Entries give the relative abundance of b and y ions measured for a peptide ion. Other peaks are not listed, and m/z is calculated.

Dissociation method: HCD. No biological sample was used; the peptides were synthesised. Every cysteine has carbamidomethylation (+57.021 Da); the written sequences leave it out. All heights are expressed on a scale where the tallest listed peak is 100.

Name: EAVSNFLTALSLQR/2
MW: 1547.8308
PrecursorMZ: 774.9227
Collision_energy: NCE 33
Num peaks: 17
175.119 11 y1
201.087 56 b2
300.155 11 b3
303.178 10 y2
387.187 4 b4
416.262 9 y3
501.230 2 b5
503.294 42 y4
616.378 30 y5
648.299 6 b6
687.415 45 y6
788.462 100 y7
901.547 94 y8
1048.615 44 y9
1162.658 30 y10
1249.690 64 y11
1348.758 8 y12

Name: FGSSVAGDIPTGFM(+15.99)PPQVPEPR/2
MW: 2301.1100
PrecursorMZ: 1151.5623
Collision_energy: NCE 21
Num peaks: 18
272.172 10 y2
498.267 34 y4
597.336 7 y5
721.315 17 b8
734.866 7 y13^2
834.399 52 b9
912.951 7 y17^2
919.500 52 y8
1032.500 3 b11
1066.535 10 y9
1236.589 7 b13
1270.625 7 y11
1383.625 24 b14
1468.725 100 y13
1581.809 7 y14
1753.858 10 y16
1804.857 10 b18
1824.895 3 y17

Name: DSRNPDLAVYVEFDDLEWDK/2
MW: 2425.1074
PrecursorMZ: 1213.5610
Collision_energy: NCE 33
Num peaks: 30
147.113 34 y1
262.140 59 y2
359.167 16 b3
448.219 100 y3
473.210 25 b4
566.275 10 b10^2
570.263 13 b5
577.262 37 y4
615.809 6 b11^2
680.331 3 b12^2
685.290 72 b6
690.346 47 y5
798.374 21 b7
805.373 32 y6
869.411 44 b8
871.420 3 y14^2
920.400 18 y7
968.480 78 b9
1067.468 19 y8
1131.543 37 b10
1156.047 21 y19^2
1196.511 25 y9
1230.611 34 b11
1295.579 12 y10
1359.654 22 b12
1458.642 16 y11
1506.722 6 b13
1557.711 3 y12
1621.749 12 b14
1736.776 13 b15

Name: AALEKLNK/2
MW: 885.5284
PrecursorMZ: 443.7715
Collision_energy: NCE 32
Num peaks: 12
143.081 57 b2
147.113 18 y1
256.166 10 b3
261.156 39 y2
372.734 54 y6^2
374.240 32 y3
408.253 60 y7^2
502.335 51 y4
626.387 7 b6
631.377 100 y5
744.461 94 y6
815.499 16 y7

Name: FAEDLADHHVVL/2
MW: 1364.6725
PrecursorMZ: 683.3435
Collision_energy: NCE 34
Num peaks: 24
132.102 7 y1
219.113 100 b2
231.170 20 y2
348.155 15 b3
450.198 3 b8^2
463.182 25 b4
467.298 20 y4
518.728 35 b9^2
568.262 12 b10^2
576.266 4 b5
604.357 15 y5
609.809 4 y11^2
617.796 4 b11^2
647.304 2 b6
719.383 6 y6
762.330 4 b7
790.421 12 y7
899.389 25 b8
903.505 8 y8
1018.532 12 y9
1036.448 34 b9
1135.517 7 b10
1147.574 14 y10
1218.611 6 y11

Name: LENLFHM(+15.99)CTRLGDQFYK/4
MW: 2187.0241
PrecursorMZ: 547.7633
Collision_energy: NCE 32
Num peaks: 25
147.113 47 y1
243.134 62 b2
310.176 38 y2
357.177 31 b3
457.245 9 y3
470.261 2 b4
513.772 3 y8^2
524.575 33 y12^3
564.296 2 y9^2
573.597 41 y13^3
585.303 29 y4
611.292 24 y14^3
644.311 30 y10^2
649.306 100 y15^3
681.313 16 b16^3
692.321 73 y16^3
717.829 42 y11^2
757.352 8 y6
786.358 74 y12^2
802.371 3 b13^2
859.893 68 y13^2
866.401 9 b14^2
870.436 7 y7
916.435 9 y14^2
1434.650 2 y11

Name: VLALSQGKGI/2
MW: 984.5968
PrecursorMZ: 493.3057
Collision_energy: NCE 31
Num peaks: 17
132.102 7 y1
189.123 4 y2
213.160 83 b2
284.197 47 b3
295.169 1 y6^2
317.218 9 y3
351.711 4 y7^2
374.240 20 y4
387.229 2 y8^2
397.281 3 b4
443.771 4 y9^2
502.298 8 y5
589.330 56 y6
702.414 31 y7
773.452 100 y8
854.509 10 b9
886.536 14 y9

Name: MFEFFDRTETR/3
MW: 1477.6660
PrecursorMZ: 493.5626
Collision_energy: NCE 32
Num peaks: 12
175.119 8 y1
276.167 38 y2
279.116 8 b2
331.683 24 y5^2
389.196 3 y6^2
405.209 1 y3
408.159 2 b3
462.730 10 y7^2
506.257 4 y4
536.265 45 y8^2
600.786 93 y9^2
674.320 100 y10^2

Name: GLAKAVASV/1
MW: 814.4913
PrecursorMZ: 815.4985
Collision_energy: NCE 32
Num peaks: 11
171.113 14 b2
205.118 3 y2
242.150 19 b3
276.155 2 y3
370.245 38 b4
441.282 100 b5
540.350 73 b6
574.356 15 y6
611.388 42 b7
645.393 6 y7
698.420 16 b8

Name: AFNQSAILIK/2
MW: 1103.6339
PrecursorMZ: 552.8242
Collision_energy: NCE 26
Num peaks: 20
147.113 22 y1
219.113 44 b2
260.197 14 y2
333.156 10 b3
373.281 20 y3
386.750 2 y7^2
443.771 43 y8^2
461.214 6 b4
486.365 9 y4
517.306 20 y9^2
548.246 3 b5
557.402 16 y5
619.283 3 b6
644.434 57 y6
732.367 5 b7
772.493 33 y7
845.452 5 b8
886.536 100 y8
958.536 4 b9
1033.604 2 y9

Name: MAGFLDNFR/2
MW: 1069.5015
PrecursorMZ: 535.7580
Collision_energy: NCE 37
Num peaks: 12
175.119 21 y1
203.085 46 b2
260.106 37 b3
276.132 9 y4^2
322.187 9 y2
407.175 1 b4
436.230 63 y3
551.257 64 y4
664.341 60 y5
811.410 18 y6
868.431 100 y7
939.468 59 y8

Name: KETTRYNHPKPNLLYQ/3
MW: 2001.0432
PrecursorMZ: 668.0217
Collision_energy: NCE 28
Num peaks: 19
147.076 62 y1
310.140 64 y2
423.224 2 y3
486.779 1 y8^2
515.757 20 b8^2
564.283 2 b9^2
616.341 1 b5
628.331 7 b10^2
733.879 4 b12^2
747.404 2 y6
790.421 19 b13^2
846.963 100 b14^2
872.960 6 y14^2
893.448 3 b7
928.494 62 b15^2
937.481 7 y15^2
972.551 4 y8
1030.506 16 b8
1255.654 2 b10